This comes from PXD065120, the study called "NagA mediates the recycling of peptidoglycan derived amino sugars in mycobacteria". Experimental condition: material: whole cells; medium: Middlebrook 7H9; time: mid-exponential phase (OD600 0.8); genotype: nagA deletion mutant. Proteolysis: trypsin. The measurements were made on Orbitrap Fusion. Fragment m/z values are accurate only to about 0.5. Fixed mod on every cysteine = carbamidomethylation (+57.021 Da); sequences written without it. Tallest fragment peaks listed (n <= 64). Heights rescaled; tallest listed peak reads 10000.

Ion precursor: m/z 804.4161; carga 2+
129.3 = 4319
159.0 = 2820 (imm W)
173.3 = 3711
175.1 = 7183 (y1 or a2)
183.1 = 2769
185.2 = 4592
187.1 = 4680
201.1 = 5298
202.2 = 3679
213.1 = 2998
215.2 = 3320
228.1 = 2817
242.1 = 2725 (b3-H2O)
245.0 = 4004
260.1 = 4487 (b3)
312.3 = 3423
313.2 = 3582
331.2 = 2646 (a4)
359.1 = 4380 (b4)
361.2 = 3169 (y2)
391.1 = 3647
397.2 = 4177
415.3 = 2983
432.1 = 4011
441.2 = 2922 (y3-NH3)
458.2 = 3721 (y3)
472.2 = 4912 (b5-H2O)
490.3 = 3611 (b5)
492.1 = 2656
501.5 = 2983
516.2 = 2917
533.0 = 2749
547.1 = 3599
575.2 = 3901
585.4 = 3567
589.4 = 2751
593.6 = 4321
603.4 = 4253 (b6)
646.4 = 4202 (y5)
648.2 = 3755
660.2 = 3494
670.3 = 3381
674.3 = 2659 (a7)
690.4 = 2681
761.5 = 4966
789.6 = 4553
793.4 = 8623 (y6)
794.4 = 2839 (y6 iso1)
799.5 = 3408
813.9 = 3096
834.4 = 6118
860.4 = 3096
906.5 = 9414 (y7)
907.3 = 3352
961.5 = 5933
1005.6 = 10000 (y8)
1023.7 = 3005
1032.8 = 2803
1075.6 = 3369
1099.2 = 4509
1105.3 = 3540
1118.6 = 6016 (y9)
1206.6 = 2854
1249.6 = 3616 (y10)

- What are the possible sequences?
  SDGVMLVLFSTPWR
How sure: confident

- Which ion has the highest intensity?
  m/z 1005.6 corresponds to y8, i.e. the last 8 residues (VLFSTPWR), charge 1+.

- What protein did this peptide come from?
  Peptide chain release factor 3 (prfC, I7F834), residues 517 to 530.

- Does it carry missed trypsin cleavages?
  Missed cleavages: none.

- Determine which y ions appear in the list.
  y2, y3, y5, y6, y7, y8, y9 and y10.